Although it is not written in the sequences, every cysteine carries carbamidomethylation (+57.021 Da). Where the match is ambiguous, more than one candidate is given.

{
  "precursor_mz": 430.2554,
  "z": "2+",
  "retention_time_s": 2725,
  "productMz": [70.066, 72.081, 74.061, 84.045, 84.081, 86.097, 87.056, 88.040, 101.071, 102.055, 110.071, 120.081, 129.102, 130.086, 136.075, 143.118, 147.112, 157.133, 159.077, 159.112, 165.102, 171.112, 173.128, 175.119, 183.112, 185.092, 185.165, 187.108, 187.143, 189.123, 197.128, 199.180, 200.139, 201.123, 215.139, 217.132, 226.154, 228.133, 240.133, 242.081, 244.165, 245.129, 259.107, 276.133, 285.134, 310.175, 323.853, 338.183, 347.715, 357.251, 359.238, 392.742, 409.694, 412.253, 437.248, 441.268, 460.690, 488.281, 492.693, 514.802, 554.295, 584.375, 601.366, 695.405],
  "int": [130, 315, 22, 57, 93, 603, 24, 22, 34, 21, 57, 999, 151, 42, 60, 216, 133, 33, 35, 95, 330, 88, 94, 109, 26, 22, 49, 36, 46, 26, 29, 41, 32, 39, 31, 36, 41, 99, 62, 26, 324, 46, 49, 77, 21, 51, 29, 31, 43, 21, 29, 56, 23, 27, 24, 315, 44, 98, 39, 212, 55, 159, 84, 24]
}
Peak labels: {"147.112": "y1", "244.165": "y2", "357.251": "y3", "584.375": "y6", "276.133": "b2", "129.102": "y1-H2O", "130.086": "y1-NH3", "226.154": "y2-H2O", "695.405": "y7-NH3", "259.107": "b2-NH3", "143.118": "internal-VA-CO", "171.112": "internal-VA", "228.133": "internal-GVA", "70.066": "imm. P", "72.081": "imm. V", "84.045": "imm. Q-NH3", "84.081": "imm. K-NH3", "86.097": "imm. L/I", "101.071": "imm. Q", "120.081": "imm. F"}
Likeliest peptide: FQGVALPK 99%
Mods: none | Molecular formula: C41H66N10O10 | Mass error: -0.1 ppm | Order taken from the database: F1-Q2, G3-A5

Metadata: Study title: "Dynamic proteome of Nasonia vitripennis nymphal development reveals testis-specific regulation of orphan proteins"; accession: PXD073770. Species of origin: Nasonia vitripennis. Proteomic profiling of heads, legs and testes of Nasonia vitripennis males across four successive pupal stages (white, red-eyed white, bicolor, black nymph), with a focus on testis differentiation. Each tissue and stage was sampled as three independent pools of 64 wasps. Protein cleavage by trypsin. Instrument: Q Exactive HF.